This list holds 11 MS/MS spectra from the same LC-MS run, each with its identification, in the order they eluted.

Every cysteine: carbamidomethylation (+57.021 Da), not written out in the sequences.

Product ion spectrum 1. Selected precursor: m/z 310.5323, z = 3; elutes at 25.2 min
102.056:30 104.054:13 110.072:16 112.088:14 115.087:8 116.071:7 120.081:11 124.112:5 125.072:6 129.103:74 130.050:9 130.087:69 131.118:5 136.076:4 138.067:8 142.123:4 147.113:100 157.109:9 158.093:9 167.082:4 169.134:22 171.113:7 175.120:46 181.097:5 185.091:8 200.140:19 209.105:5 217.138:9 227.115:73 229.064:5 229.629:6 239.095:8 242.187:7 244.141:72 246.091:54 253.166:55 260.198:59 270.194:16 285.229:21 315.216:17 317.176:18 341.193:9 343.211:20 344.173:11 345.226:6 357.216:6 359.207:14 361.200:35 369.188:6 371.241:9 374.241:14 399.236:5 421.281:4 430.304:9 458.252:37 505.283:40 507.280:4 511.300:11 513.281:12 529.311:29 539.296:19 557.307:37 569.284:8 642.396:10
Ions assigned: {"147.113": "y_1", "260.198": "y_2", "430.304": "y_4", "270.194": "b_2", "399.236": "b_3", "557.307": "b_5", "129.103": "y_1-H2O", "130.087": "y_1-NH3", "242.187": "y_2-H2O", "253.166": "b_2-NH3", "539.296": "b_5-H2O", "371.241": "a_3", "529.311": "a_5", "102.056": "imm E", "112.088": "imm R-NH3"}
Interpretation: LRETGILK
Confidence in the match: firm, 99%

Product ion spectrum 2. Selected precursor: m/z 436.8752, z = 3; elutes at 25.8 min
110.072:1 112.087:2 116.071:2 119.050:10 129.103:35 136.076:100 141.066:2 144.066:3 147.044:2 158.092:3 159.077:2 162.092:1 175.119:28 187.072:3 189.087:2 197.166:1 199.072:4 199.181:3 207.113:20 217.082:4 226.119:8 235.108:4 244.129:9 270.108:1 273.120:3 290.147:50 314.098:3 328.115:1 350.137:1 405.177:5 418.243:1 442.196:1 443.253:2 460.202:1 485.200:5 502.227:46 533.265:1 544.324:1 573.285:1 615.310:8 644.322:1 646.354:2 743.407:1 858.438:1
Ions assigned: {"175.119": "y_1", "290.147": "y_2", "405.177": "y_3", "502.227": "y_4", "615.310": "y_5", "743.407": "y_6", "858.438": "y_7", "573.285": "y_10^2+", "235.108": "b_2", "350.137": "b_3", "158.092": "y_1-NH3", "273.120": "y_2-NH3", "485.200": "y_4-NH3", "207.113": "a_2", "159.077": "internal AD-CO", "187.072": "internal AD", "189.087": "internal DT-CO", "199.072": "internal DT-H2O", "217.082": "internal DT", "244.129": "internal DK", "328.115": "internal PDD", "460.202": "internal DTDK", "112.087": "imm R-NH3", "136.076": "imm Y"}
Interpretation: YADTDKIPDDR
Confidence in the match: firm, 99%

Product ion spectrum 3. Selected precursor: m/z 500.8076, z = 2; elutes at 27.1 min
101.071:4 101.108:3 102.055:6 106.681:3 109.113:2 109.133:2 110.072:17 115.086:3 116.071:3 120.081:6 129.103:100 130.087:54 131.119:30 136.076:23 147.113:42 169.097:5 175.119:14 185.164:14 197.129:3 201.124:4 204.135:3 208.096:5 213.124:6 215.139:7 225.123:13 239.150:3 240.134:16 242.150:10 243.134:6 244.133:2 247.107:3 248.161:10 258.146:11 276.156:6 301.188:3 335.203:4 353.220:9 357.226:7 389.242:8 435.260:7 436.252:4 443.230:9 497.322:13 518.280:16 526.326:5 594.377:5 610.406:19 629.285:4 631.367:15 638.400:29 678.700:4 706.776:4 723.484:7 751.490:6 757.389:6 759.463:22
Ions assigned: {"147.113": "y_1", "276.156": "y_2", "389.242": "y_3", "518.280": "y_4", "631.367": "y_5", "759.463": "y_6", "242.150": "b_2", "129.103": "y_1-H2O", "130.087": "y_1-NH3", "258.146": "y_2-H2O", "435.260": "y_7-H2O^2+", "225.123": "b_2-NH3", "353.220": "b_3-NH3", "101.071": "imm Q", "101.108": "imm K", "102.055": "imm E"}
Interpretation: LQKIELEK
Confidence in the match: firm, 99%

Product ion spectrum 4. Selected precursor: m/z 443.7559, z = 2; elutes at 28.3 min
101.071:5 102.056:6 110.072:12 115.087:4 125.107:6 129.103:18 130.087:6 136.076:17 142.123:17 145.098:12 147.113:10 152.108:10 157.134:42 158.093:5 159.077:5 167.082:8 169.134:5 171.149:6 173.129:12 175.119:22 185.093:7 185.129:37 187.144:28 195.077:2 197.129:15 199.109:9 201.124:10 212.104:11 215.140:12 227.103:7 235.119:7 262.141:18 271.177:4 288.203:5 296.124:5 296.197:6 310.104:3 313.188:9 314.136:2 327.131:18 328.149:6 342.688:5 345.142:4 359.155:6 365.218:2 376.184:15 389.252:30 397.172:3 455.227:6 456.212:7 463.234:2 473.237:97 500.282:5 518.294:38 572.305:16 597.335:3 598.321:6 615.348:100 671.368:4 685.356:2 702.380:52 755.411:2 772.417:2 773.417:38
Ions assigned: {"175.119": "y_1", "288.203": "y_2", "389.252": "y_3", "518.294": "y_4", "615.348": "y_5", "702.380": "y_6", "773.417": "y_7", "185.129": "b_2", "158.093": "y_1-NH3", "271.177": "y_2-NH3", "500.282": "y_4-H2O", "597.335": "y_5-H2O", "598.321": "y_5-NH3", "685.356": "y_6-NH3", "342.688": "y_6-H2O^2+", "755.411": "y_7-H2O", "157.134": "a_2", "159.077": "internal AS", "167.082": "internal SP-H2O", "185.093": "internal SP", "187.144": "internal TI-CO", "197.129": "internal TI-H2O", "199.109": "internal PE-CO", "215.140": "internal TI", "227.103": "internal PE", "296.124": "internal SPE-H2O", "314.136": "internal SPE", "328.149": "internal PET", "102.056": "imm E"}
Interpretation: LASPETIR
Confidence in the match: firm, 99%

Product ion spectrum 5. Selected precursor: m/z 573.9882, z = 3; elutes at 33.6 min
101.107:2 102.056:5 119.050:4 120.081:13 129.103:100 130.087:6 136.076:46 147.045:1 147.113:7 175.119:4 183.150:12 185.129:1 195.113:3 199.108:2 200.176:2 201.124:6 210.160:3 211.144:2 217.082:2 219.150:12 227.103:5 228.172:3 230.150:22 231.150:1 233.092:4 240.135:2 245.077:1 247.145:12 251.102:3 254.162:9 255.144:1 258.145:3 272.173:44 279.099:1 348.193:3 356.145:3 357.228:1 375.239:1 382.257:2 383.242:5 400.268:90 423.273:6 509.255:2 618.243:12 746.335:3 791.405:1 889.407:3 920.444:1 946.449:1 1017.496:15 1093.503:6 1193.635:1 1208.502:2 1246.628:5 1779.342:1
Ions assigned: {"147.113": "y_1", "400.268": "y_3", "791.405": "y_6", "920.444": "y_7", "1017.496": "y_8", "509.255": "y_8^2+", "1246.628": "y_10", "228.172": "b_2", "375.239": "b_3", "129.103": "y_1-H2O", "130.087": "y_1-NH3", "382.257": "y_3-H2O", "383.242": "y_3-NH3", "210.160": "b_2-H2O", "211.144": "b_2-NH3", "357.228": "b_3-H2O", "101.107": "a_1", "200.176": "a_2", "348.193": "internal FVT", "356.145": "internal PEE", "618.243": "internal PEEFD", "102.056": "imm E", "120.081": "imm F"}
Interpretation: KVFVTKPEEFDPRK
Confidence in the match: firm, 99%

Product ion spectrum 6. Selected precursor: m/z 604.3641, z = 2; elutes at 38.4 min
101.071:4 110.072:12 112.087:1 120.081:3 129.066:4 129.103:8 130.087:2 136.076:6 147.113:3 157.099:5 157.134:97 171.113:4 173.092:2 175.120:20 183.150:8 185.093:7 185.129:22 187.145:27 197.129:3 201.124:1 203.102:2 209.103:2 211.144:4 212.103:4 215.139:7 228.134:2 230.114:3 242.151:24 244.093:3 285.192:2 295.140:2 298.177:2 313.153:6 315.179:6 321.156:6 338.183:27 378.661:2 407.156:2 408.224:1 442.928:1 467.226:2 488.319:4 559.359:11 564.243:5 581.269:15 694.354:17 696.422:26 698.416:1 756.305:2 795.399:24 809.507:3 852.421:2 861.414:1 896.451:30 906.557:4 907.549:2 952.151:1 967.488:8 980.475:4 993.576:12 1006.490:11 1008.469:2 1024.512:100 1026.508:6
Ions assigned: {"175.120": "y_1", "488.319": "y_4", "559.359": "y_5", "696.422": "y_6", "809.507": "y_7", "906.557": "y_8", "993.576": "y_9", "215.139": "b_2", "197.129": "b_2-H2O", "187.145": "a_2", "298.177": "internal ISP", "110.072": "imm H", "112.087": "imm R-NH3"}
Interpretation: TISPLHATVLR
Confidence in the match: firm, 99%
Likely interfering peptide: AIGATTLNEYR, 2+, precursor 604.82. Ions: b_2 185.129, b_3 242.151, y_2 338.183, y_3 467.226, y_4 581.269, y_5 694.354, y_6 795.399, y_7 896.451, y_8 967.488, y_9 1024.512

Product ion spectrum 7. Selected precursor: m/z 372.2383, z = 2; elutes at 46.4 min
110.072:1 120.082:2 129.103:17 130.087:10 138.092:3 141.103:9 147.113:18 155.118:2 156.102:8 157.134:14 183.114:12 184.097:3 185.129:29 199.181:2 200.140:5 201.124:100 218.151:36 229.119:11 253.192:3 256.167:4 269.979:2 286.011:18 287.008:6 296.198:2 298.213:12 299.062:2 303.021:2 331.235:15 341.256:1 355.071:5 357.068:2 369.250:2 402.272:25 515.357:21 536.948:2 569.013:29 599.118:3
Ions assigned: {"147.113": "y_1", "218.151": "y_2", "331.235": "y_3", "402.272": "y_4", "515.357": "y_5", "229.119": "b_2", "129.103": "y_1-H2O", "130.087": "y_1-NH3", "200.140": "y_2-H2O", "201.124": "a_2", "157.134": "internal IA-CO", "185.129": "internal IA", "256.167": "internal ALA", "298.213": "internal LIA", "369.250": "internal IALA"}
Interpretation: DLIALAK
Confidence in the match: good, 90%
Alternative assignments: DIIALAK [speculative, 10%]
I/L variants: identical fragment masses.

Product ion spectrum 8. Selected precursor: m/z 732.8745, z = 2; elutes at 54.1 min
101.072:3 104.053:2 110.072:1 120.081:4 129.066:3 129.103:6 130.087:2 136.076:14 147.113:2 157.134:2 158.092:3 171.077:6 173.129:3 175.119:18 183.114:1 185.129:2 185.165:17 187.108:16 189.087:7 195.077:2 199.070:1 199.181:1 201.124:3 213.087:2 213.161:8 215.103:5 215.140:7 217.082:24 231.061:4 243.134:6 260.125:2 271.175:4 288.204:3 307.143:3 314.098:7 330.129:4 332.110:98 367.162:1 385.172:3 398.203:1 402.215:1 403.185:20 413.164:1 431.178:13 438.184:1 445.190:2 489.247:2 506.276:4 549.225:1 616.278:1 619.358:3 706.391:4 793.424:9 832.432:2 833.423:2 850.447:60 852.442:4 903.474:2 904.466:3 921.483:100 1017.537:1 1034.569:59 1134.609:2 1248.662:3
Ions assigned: {"175.119": "y_1", "288.204": "y_2", "506.276": "y_4", "619.358": "y_5", "706.391": "y_6", "793.424": "y_7", "850.447": "y_8", "921.483": "y_9", "1034.569": "y_10", "1248.662": "y_12", "217.082": "b_2", "332.110": "b_3", "431.178": "b_4", "158.092": "y_1-NH3", "271.175": "y_2-NH3", "402.215": "y_3-NH3", "489.247": "y_4-NH3", "832.432": "y_8-H2O", "833.423": "y_8-NH3", "903.474": "y_9-H2O", "904.466": "y_9-NH3", "1017.537": "y_10-NH3", "199.070": "b_2-H2O", "314.098": "b_3-H2O", "413.164": "b_4-H2O", "189.087": "a_2", "403.185": "a_4", "101.072": "internal AG-CO", "129.066": "internal AG", "157.134": "internal IA-CO", "173.129": "internal SL-CO", "183.114": "internal SL-H2O", "185.129": "internal IA", "185.165": "internal VI-CO", "187.108": "internal DV-CO", "201.124": "internal SL", "213.161": "internal VI", "215.103": "internal DV", "231.061": "internal DD", "330.129": "internal DDV", "104.053": "imm M"}
Interpretation: TDDVIAGSSLSMIR
Confidence in the match: firm, 99%

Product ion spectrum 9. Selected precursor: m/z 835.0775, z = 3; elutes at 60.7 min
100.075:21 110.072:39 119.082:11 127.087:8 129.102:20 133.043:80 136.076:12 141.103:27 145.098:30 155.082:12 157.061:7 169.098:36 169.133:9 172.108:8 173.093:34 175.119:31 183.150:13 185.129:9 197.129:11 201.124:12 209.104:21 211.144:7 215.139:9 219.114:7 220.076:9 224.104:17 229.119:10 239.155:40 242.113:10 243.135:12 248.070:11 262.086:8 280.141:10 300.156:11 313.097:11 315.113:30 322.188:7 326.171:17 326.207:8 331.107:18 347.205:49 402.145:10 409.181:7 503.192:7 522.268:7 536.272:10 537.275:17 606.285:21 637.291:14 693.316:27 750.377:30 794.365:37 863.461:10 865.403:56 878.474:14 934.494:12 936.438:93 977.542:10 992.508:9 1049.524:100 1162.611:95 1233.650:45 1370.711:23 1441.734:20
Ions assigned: {"175.119": "y_1", "347.205": "y_3", "606.285": "y_6", "693.316": "y_7", "794.365": "y_8", "865.403": "y_9", "936.438": "y_10", "1049.524": "y_11", "1162.611": "y_12", "1233.650": "y_13", "1370.711": "y_14", "1441.734": "y_15", "173.093": "b_2", "155.082": "b_2-H2O", "315.113": "b_3-H2O", "402.145": "b_4-H2O", "503.192": "b_5-H2O", "145.098": "a_2", "185.129": "internal AL", "201.124": "internal LD-CO", "209.104": "internal AH", "215.139": "internal LE-CO", "220.076": "internal CS-CO", "229.119": "internal LD", "243.135": "internal LE", "248.070": "internal CS", "262.086": "internal TC", "280.141": "internal AHA", "300.156": "internal ALD", "322.188": "internal HAI", "409.181": "internal EAHA", "110.072": "imm H", "133.043": "imm C(cam)"}
Interpretation: ATCSTALDLEAHAIIAATSSGDTAR
Confidence in the match: firm, 99%

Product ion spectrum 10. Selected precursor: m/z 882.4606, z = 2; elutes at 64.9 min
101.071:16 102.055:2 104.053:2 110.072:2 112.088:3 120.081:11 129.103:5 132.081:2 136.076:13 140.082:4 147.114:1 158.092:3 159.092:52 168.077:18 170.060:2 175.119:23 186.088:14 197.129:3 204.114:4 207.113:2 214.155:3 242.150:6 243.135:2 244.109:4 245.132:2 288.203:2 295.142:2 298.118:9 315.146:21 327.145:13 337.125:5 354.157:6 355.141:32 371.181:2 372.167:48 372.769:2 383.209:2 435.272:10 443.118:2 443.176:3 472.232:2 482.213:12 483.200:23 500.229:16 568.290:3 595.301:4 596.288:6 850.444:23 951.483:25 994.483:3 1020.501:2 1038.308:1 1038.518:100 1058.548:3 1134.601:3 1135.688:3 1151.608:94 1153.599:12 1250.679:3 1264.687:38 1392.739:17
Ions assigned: {"175.119": "y_1", "288.203": "y_2", "435.272": "y_3", "850.444": "y_8", "951.483": "y_9", "1038.518": "y_10", "1151.608": "y_11", "1264.687": "y_12", "1392.739": "y_13", "186.088": "b_2", "372.167": "b_3", "500.229": "b_4", "168.077": "b_2-H2O", "354.157": "b_3-H2O", "355.141": "b_3-NH3", "482.213": "b_4-H2O", "483.200": "b_4-NH3", "595.301": "b_5-H2O", "596.288": "b_5-NH3", "101.071": "a_1", "158.092": "a_2", "472.232": "a_4", "214.155": "internal QI-CO", "242.150": "internal QI", "244.109": "internal GW", "315.146": "internal WQ", "102.055": "imm E", "112.088": "imm R-NH3", "120.081": "imm F", "159.092": "imm W"}
Interpretation: QGWQIISTGGTAEFLR
Confidence in the match: firm, 99%

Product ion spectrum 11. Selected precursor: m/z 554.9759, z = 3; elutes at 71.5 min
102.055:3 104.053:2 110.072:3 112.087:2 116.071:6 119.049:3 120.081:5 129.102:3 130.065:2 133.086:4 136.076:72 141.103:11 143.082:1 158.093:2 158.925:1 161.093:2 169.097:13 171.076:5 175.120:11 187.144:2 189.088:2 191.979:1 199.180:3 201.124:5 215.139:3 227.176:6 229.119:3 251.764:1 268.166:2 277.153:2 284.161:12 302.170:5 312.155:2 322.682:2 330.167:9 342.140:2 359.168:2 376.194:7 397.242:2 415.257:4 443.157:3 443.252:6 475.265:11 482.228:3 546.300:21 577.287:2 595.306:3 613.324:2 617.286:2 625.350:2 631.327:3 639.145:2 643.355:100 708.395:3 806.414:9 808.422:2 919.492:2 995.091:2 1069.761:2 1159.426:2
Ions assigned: {"175.120": "y_1", "376.194": "y_3", "475.265": "y_4", "546.300": "y_5", "643.355": "y_6", "806.414": "y_7", "919.492": "y_8", "189.088": "b_2", "302.170": "b_3", "415.257": "b_4", "631.327": "b_6", "158.093": "y_1-NH3", "359.168": "y_3-NH3", "625.350": "y_6-H2O", "171.076": "b_2-H2O", "284.161": "b_3-H2O", "397.242": "b_4-H2O", "613.324": "b_6-H2O", "161.093": "a_2", "141.103": "internal PA-CO", "169.097": "internal PA", "187.144": "internal TL-CO", "199.180": "internal LL-CO", "201.124": "internal DI-CO", "215.139": "internal TL", "227.176": "internal LL", "229.119": "internal DI", "268.166": "internal PAV", "277.153": "internal LY", "312.155": "internal LTD-H2O", "330.167": "internal LTD", "443.252": "internal LLTD", "112.087": "imm R-NH3", "136.076": "imm Y"}
Interpretation: STLLTDILYPAVSNR
Confidence in the match: firm, 99%

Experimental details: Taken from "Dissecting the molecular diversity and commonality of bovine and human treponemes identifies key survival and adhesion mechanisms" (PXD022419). Recorded for this sample: material: cell pellet. Protease: trypsin. The peptides were measured on Q Exactive.